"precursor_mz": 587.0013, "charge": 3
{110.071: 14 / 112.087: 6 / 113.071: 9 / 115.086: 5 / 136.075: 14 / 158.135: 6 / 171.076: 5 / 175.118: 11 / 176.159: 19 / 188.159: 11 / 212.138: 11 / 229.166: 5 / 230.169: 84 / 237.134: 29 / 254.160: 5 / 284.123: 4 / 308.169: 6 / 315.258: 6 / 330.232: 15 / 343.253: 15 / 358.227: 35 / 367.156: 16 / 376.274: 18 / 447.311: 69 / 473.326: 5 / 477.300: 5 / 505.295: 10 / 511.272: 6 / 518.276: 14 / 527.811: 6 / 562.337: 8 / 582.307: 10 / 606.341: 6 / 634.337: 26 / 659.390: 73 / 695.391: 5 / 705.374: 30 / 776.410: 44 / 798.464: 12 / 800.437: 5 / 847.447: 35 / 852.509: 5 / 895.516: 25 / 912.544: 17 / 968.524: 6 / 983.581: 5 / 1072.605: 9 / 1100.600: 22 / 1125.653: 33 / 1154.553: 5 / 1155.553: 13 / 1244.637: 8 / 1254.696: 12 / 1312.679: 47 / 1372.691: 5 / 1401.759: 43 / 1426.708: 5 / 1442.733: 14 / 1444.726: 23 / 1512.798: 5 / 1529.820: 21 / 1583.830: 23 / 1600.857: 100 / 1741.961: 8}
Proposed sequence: [+229.1629]-QFEAAAPRPDAK[+229.1629]
Confidence: high, 99%
Runners-up: n/a
Calculated mass: 1757.9830 Da | Error: -0.5 ppm | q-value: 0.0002 | Source protein: VWFA domain-containing protein (NEMVEDRAFT_v1g207953, A7S7E3) | Observed mass: 1757.982 Da
What each peak is:
{110.071: 14 <unknown> / 112.087: 6 <R-NH3 immonium> / 113.071: 9 <unknown> / 115.086: 5 <unknown> / 136.075: 14 <unknown> / 158.135: 6 <unknown> / 171.076: 5 <unknown> / 175.118: 11 <unknown> / 176.159: 19 <unknown> / 188.159: 11 <unknown> / 212.138: 11 <unknown> / 229.166: 5 <unknown> / 230.169: 84 <intact tag> / 237.134: 29 <unknown> / 254.160: 5 <int PR> / 284.123: 4 <int PDA> / 308.169: 6 <unknown> / 315.258: 6 <unknown> / 330.232: 15 <a1> / 343.253: 15 <unknown> / 358.227: 35 <b1> / 367.156: 16 <unknown> / 376.274: 18 <y1> / 447.311: 69 <y2> / 473.326: 5 <unknown> / 477.300: 5 <a2> / 505.295: 10 <b2> / 511.272: 6 <unknown> / 518.276: 14 <unknown> / 527.811: 6 <y8²⁺> / 562.337: 8 <y3> / 582.307: 10 <unknown> / 606.341: 6 <a3> / 634.337: 26 <b3> / 659.390: 73 <y4> / 695.391: 5 <unknown> / 705.374: 30 <b4> / 776.410: 44 <b5> / 798.464: 12 <y5-NH3> / 800.437: 5 <unknown> / 847.447: 35 <b6> / 852.509: 5 <unknown> / 895.516: 25 <y6-NH3> / 912.544: 17 <y6> / 968.524: 6 <unknown> / 983.581: 5 <y7> / 1072.605: 9 <a8> / 1100.600: 22 <b8> / 1125.653: 33 <y9> / 1154.553: 5 <unknown> / 1155.553: 13 <unknown> / 1244.637: 8 <unknown> / 1254.696: 12 <y10> / 1312.679: 47 <b10> / 1372.691: 5 <unknown> / 1401.759: 43 <y11> / 1426.708: 5 <unknown> / 1442.733: 14 <unknown> / 1444.726: 23 <unknown> / 1512.798: 5 <unknown> / 1529.820: 21 <unknown> / 1583.830: 23 <unknown> / 1600.857: 100 <unknown> / 1741.961: 8 <unknown>}

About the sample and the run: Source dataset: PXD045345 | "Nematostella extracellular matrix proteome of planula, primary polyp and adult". Species sampled: Nematostella vectensis. Digestion protease: trypsin. Acquisition was done on Q Exactive.